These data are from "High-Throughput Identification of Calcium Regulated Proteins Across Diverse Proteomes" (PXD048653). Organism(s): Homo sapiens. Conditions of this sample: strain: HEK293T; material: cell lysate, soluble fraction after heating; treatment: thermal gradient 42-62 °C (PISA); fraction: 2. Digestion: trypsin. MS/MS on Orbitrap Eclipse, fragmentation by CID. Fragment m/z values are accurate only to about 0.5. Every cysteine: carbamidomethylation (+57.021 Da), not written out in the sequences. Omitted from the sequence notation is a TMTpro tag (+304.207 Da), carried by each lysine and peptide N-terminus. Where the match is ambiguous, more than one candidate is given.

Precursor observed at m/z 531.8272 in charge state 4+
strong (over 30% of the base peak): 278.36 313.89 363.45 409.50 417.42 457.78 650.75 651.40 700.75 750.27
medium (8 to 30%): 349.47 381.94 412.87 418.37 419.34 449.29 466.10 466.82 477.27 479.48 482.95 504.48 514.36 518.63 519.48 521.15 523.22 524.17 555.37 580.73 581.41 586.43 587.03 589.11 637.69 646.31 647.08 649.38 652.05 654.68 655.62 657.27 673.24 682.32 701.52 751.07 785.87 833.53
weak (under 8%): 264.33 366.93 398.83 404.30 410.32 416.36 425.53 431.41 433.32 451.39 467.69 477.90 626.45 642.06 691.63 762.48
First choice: LHAVVETLVNHRK
Confidence: 99%
Formula: C83[13C]14H164N24[15N]4O24 | Theoretical neutral mass: 2123.2824 Da | Precursor error: -1.3 ppm | Bonds covered: 7 of 12 | Protein: Sorting nexin-1 (SNX1, Q13596) | Residues: 326-338 | Taxon: Homo sapiens | Neutral mass: 2123.280 Da | Order not shown by the fragments: L1-H2, T7-L8, V9-R12
Labelled peaks: 451.39 [y1 +K], 479.48 [y5^2], 586.43 [y7^2 +TL], 650.75 [y8^2 +E], 700.75 [y9^2 +V], 750.27 [y10^2 +V], 785.87 [y11^2 +A], 555.37 [b2 +LH], 278.36 [b2^2], 626.45 [b3 +A], 313.89 [b3^2], 363.45 [b4^2 +V], 412.87 [b5^2 +V], 477.27 [b6^2 +E], 433.32 [y1-H2O], 642.06 [y8-H2O^2]